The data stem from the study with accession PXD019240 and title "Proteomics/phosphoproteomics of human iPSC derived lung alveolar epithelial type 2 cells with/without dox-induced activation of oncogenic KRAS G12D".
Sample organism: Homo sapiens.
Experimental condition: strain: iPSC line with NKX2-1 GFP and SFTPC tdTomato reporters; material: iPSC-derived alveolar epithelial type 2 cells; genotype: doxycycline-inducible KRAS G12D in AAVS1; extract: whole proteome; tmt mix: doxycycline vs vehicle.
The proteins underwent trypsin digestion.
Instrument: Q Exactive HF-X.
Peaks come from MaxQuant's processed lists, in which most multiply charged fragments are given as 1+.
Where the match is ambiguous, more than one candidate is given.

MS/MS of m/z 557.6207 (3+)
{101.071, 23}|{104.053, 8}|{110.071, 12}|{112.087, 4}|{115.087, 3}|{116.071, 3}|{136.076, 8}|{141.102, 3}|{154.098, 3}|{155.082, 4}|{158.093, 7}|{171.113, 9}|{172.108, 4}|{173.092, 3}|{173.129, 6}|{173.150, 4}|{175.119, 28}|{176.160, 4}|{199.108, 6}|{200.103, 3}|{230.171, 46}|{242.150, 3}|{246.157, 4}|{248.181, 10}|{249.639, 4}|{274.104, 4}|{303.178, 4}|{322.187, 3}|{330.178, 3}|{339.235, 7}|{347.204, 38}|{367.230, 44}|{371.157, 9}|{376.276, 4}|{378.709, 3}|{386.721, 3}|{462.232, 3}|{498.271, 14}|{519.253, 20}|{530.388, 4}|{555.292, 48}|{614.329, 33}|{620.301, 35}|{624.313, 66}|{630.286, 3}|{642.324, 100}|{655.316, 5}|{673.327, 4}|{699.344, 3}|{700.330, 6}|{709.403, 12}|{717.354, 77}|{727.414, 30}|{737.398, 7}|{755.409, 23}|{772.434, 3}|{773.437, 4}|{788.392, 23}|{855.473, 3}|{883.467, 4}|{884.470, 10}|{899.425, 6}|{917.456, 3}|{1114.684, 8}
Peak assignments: y1 at 175.12; y2 at 246.16; y3 at 347.20; y4 at 462.23; y5 at 519.25; y6 at 620.30; y7 at 717.35; y8 at 788.39; b1 at 367.23; b2 at 498.27; b2++ at 249.64; b3 at 555.29; b4 at 642.32; b5 at 755.41; b6 at 883.47; y1-NH3 at 158.09; y3-NH3 at 330.18; y7-H2O at 699.34; y7-NH3 at 700.33; y9-NH3 at 899.43; b4-H2O at 624.31; b5-H2O at 737.40; a1 at 339.24; a4 at 614.33; a5 at 727.41; a6 at 855.47; int. TA-H2O at 155.08; int. PT-CO at 171.11; int. QA-CO at 172.11; int. TA at 173.09; int. PT at 199.11; int. QA at 200.10; int. IQ at 242.15; int. TGD at 274.10; int. PTGD at 371.16; Imm-Q at 101.07; Imm-M at 104.05; Imm-H at 110.07; Imm-R-NH3 at 112.09; cleaved tag at 230.17
Ranking:
1. [TMT6plex]-HMGSIQAPTGDTAR	confident
Modifications: a TMT 6/10/11-plex tag on the N-terminus
Calculated monoisotopic mass: 1669.8409 Da
Precursor mass error: -0.4 ppm
Intensity explained: 87%
Backbone bonds with an ion: 13 of 13
Residues the ladder does not order: none